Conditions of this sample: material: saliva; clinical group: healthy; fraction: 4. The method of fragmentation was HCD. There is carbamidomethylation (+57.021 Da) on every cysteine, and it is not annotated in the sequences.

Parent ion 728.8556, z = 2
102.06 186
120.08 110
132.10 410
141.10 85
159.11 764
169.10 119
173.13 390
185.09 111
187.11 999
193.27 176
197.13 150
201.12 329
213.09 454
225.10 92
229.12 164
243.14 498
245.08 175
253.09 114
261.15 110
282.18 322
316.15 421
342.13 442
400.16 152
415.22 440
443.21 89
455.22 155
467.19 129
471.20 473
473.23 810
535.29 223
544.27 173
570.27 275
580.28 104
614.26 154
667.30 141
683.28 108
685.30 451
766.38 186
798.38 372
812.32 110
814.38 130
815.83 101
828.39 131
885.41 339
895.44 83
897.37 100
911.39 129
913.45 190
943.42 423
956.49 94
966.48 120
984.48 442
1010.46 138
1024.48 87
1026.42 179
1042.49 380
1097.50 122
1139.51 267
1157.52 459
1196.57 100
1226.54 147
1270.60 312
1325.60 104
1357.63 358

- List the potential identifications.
  VSLDVN(+0.98)HFAPDEL - very high

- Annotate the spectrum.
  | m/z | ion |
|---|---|
| 132.10 | y1 +L |
| 261.15 | y2 +E |
| 473.23 | y4 +PD |
| 544.27 | y5 +A |
| 828.39 | y7 +HF |
| 943.42 | y8 +N(+0.98) |
| 1042.49 | y9 +V |
| 1157.52 | y10 +D |
| 1270.60 | y11 +L |
| 1357.63 | y12 +S |
| 187.11 | b2 +VS |
| 415.22 | b4 +LD |
| 766.38 | b7 +VN(+0.98)H |
| 913.45 | b8 +F |
| 984.48 | b9 +A |
| 1196.57 | b11 +PD |
| 1325.60 | b12 +E |
| 243.14 | y2-H2O |
| 455.22 | y4-H2O |
| 1024.48 | y9-H2O |
| 1139.51 | y10-H2O |
| 169.10 | b2-H2O |
| 282.18 | b3-H2O |
| 895.44 | b8-H2O |
| 966.48 | b9-H2O |
| 159.11 | a2 |
| 956.49 | a9 |
| 173.13 | internal SL-CO |
| 185.09 | internal PD-CO |
| 201.12 | internal SL |
| 213.09 | internal PD |
| 225.10 | internal N(+0.98)H-CO |
| 229.12 | internal LD |
| 245.08 | internal DE |
| 253.09 | internal N(+0.98)H |
| 316.15 | internal SLD |
| 342.13 | internal PDE |
| 400.16 | internal N(+0.98)HF |
| 467.19 | internal DVN(+0.98)H |
| 471.20 | internal N(+0.98)HFA |
| 102.06 | immonium E |
| 120.08 | immonium F |

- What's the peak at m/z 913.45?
  m/z 913.45, ion b8, the first 8 residues (VSLDVNHF), charge 1+.